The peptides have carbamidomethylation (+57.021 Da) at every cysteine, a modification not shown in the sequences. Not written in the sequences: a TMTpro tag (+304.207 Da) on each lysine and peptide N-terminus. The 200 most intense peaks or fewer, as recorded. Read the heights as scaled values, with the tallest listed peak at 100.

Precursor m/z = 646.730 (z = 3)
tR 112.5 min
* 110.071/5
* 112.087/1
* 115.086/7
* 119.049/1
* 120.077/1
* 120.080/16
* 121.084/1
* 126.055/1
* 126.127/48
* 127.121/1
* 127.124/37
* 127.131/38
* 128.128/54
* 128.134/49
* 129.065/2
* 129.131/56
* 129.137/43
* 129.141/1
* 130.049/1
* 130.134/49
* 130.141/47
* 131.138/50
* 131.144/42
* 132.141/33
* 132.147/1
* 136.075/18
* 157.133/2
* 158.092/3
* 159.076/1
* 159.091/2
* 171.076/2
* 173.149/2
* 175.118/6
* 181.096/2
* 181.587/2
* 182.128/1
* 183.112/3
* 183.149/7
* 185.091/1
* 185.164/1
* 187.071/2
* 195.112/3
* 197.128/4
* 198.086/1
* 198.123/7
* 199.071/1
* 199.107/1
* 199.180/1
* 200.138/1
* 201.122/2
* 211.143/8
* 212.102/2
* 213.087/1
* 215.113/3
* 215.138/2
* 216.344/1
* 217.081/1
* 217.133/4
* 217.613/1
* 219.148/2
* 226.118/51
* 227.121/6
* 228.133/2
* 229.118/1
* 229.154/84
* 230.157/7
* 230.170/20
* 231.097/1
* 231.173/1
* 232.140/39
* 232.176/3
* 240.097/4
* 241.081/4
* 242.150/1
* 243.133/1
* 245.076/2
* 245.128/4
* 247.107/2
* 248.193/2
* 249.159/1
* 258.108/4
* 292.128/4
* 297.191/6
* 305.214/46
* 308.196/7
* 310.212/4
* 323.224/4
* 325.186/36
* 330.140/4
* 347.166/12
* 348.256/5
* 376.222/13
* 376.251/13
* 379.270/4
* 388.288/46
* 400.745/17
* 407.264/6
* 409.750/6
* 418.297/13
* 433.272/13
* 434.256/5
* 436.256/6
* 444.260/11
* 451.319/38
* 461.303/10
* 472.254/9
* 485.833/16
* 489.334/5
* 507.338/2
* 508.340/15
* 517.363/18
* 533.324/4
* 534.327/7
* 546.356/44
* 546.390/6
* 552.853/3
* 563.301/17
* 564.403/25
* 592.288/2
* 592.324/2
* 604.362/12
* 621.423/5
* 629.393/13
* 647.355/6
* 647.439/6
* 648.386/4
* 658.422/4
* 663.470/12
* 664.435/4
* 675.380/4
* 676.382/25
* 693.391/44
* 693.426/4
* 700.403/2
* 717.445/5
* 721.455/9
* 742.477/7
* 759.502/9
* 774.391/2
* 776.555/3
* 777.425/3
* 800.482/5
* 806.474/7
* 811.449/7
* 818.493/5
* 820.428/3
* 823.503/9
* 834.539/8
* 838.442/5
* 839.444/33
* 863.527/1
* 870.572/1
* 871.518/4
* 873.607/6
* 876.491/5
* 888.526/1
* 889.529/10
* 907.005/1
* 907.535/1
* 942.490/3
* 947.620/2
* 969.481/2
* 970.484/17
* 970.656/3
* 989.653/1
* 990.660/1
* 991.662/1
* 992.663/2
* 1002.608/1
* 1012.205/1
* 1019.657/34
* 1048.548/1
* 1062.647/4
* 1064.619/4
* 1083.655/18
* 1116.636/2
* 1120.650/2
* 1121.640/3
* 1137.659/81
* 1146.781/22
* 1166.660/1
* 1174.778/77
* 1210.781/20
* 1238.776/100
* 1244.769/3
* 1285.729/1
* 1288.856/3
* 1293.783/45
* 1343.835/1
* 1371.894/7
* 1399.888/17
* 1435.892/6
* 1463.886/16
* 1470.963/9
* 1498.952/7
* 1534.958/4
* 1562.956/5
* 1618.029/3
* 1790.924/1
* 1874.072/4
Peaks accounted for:
229.154,y_2 +PL
376.222,y_3 +F
700.403,y_6 +PQV
376.251,b_1 +A
433.272,b_2 +G
546.356,b_3 +L
693.391,b_4 +M[Oxidation]
806.474,b_5 +L
1238.776,b_6 +K
1463.886,b_8 +PQ
1562.956,b_9 +V
211.143,y_2-H2O
629.393,b_4-CH4SO
675.380,b_4-H2O
742.477,b_5-CH4SO
1174.778,b_6-CH4SO
1399.888,b_8-CH4SO
1498.952,b_9-CH4SO
348.256,a_1
1210.781,a_6
1435.892,a_8
1534.958,a_9
325.186,int PQV
472.254,int PQVF
658.422,int KPQ
693.426,int M[Oxidation]LK
120.080,imm. F
305.214,tag ion
126.127,reporter
127.121,reporter
127.124,reporter
127.131,reporter
128.128,reporter
128.134,reporter
129.131,reporter
129.137,reporter
129.141,reporter
130.134,reporter
130.141,reporter
131.138,reporter
131.144,reporter
132.141,reporter
132.147,reporter
121.084,imm. F isotope
230.157,y_2 isotope
Sequence: AGLM[Oxidation]LKPQVFPL (prob. 99%)
Modifications: oxidation on M4
Chemical formula: C79[13C]14H154N16[15N]4O21S
Calculated monoisotopic mass: 1937.1669 Da
Explained intensity: 52%
Bonds covered: 9 of 11
From protein: BOS complex subunit NOMO1 (Nomo1, Q6GQT9)
Species: Mus musculus
Measured neutral mass: 1937.168 Da
Cleavage: one end was not made by the enzyme

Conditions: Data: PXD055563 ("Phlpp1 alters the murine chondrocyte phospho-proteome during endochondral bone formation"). Sample organism: Mus musculus. Proteins were cut into peptides with trypsin. Data acquired on Orbitrap Fusion Lumos.